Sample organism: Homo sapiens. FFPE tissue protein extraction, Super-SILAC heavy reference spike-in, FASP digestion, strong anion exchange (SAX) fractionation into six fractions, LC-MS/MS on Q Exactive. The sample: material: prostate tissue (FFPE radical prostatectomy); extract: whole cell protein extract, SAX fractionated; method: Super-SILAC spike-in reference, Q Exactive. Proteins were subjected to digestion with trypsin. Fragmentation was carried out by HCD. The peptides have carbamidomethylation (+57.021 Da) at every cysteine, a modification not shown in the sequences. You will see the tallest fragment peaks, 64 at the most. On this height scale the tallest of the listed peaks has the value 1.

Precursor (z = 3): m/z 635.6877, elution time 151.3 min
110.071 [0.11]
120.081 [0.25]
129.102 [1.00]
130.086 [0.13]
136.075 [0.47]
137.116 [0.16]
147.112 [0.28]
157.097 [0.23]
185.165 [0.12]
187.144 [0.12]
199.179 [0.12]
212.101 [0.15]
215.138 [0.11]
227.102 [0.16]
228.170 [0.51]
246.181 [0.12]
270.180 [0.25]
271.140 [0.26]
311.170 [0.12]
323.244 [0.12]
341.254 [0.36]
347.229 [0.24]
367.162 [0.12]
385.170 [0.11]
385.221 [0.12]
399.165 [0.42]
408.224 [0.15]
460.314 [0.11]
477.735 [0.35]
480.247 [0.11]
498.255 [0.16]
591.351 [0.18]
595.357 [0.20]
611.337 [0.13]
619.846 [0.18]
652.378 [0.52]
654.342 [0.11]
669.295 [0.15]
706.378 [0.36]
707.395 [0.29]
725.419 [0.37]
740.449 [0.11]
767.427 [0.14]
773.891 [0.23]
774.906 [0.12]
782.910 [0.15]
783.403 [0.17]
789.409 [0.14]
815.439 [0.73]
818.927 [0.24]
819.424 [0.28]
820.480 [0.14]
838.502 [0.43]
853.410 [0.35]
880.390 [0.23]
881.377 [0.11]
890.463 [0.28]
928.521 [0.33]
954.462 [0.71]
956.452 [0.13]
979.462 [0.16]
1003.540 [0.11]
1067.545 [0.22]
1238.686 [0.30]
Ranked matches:
1. VKIPEGTILTM[+15.9949]DMLTVK: confident
PTMs: oxidation on M11; Chemical formula: C84H149N19O26S2; Calculated mass: 1904.0363 Da; Error: +2.6 ppm; Explained intensity: 44%; Bond coverage: 12 of 16; Source protein: N-acetylneuraminate-9-phosphate synthase (NANS, Q9NR45); Order taken from the database: V1-K2, P4-T7
Fragment matches: 147.112: y1, 246.181: y2, 347.229: y3, 460.314: y4, 591.351: y5, 706.378: y6, 853.410: y7, 954.462: y8, 477.735: y8++, 1067.545: y9, 228.170: b2, 341.254: b3, 725.419: b7, 838.502: b8, 129.102: y1-H2O, 130.086: y1-NH3, 890.463: y8-CH4SO, 773.891: y14-H2O++, 323.244: b3-H2O, 385.170: internal PEGT, 498.255: internal PEGTI, 611.337: internal PEGTIL